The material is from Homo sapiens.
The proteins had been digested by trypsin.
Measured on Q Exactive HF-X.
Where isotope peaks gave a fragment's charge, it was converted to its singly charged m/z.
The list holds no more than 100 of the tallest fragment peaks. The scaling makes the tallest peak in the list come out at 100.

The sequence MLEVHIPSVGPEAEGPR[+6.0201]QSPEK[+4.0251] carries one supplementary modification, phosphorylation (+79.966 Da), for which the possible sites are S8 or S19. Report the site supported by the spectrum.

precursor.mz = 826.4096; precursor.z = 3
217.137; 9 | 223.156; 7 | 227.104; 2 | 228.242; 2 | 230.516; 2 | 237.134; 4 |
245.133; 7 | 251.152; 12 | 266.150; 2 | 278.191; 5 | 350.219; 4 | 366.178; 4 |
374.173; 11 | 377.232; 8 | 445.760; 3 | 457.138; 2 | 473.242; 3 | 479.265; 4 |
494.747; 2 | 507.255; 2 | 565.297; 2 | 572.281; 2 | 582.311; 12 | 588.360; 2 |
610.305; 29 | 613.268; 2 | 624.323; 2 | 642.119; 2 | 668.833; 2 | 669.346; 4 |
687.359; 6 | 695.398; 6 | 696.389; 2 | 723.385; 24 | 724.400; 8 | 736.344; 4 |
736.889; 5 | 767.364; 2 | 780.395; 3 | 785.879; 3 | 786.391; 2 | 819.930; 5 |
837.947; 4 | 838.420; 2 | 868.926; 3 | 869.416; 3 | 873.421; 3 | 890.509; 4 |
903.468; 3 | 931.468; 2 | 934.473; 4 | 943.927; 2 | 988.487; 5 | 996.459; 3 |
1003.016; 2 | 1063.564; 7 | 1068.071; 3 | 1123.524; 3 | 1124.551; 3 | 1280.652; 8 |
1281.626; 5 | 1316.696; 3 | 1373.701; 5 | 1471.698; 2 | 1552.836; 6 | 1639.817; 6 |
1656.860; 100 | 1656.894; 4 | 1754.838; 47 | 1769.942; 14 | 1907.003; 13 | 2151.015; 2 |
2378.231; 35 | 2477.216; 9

MLEVHIPSVGPEAEGPR[+6.0201]QS[+79.9663]PEK[+4.0251], with S19 as the site. What is seen for y13++ at 736.344, y8 at 988.487 and b10 at 1063.564 fits S19 and does not fit S8.

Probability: 0.99
Labelled peaks: a2 at 217.137, internal-HI-CO at 223.156, internal-PE at 227.104, internal-VH at 237.134, b2 at 245.133, internal-HI at 251.152, internal-VHI at 350.219, internal-EVH at 366.178, b3 at 374.173, y3 at 377.232, y8-H3PO4++ at 445.760, b4 at 473.242, internal-LEVH at 479.265, y8++ at 494.747, a5 at 582.311, b5 at 610.305, y13-H3PO4++ at 687.359, b6 at 723.385, y13++ at 736.344, y14-H3PO4++ at 736.889, y14++ at 785.879, y16-H2O++ at 868.926, y16-NH3++ at 869.416, y8-H3PO4 at 890.509, b17++ at 903.468, y7 at 931.468, y17++ at 934.473, y8 at 988.487, b10 at 1063.564, y20-H3PO4++ at 1068.071, y12-H3PO4 at 1316.696, y13-H3PO4 at 1373.701, y13 at 1471.698, y16-H3PO4 at 1656.860, y16 at 1754.838, y17-H3PO4 at 1769.942, y18-H3PO4 at 1907.003, precursor at 2477.216